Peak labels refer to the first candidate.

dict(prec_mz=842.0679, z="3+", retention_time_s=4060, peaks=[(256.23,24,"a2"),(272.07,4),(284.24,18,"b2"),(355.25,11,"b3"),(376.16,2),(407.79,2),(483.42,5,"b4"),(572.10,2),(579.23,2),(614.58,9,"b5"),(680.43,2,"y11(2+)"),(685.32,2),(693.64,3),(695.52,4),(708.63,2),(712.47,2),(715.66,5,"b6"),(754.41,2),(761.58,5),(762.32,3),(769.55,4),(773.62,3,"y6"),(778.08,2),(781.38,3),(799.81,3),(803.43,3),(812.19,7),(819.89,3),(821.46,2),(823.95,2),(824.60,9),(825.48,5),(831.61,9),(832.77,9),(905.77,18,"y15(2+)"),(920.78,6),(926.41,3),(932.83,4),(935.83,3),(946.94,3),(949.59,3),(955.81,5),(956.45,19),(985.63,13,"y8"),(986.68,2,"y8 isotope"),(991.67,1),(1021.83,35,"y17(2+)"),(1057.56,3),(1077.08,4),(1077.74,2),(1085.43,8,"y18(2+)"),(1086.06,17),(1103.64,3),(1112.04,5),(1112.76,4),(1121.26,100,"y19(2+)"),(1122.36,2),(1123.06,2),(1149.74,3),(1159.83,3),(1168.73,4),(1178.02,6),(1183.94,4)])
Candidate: (cam)-ILAQMTGTEYMQDPDEEALRR (confidence 85%); or anything else (confidence 15%)
Mods: carbamidomethylation on the N-terminus
Monoisotopic mass: 2523.1734 Da
Matched intensity: 55%
Species: Mus musculus
Neutral mass: 2523.182 Da
Order not shown by the fragments: I1-L2, G7-Y10, M11-D13, P14-D15, E16-R21

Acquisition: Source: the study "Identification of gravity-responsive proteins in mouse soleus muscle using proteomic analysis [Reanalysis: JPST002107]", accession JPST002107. The origin of the sample is Mus musculus. Protein cleavage by trypsin. These are CID spectra acquired on LTQ Orbitrap Elite. Fragment m/z values are accurate only to about 0.5.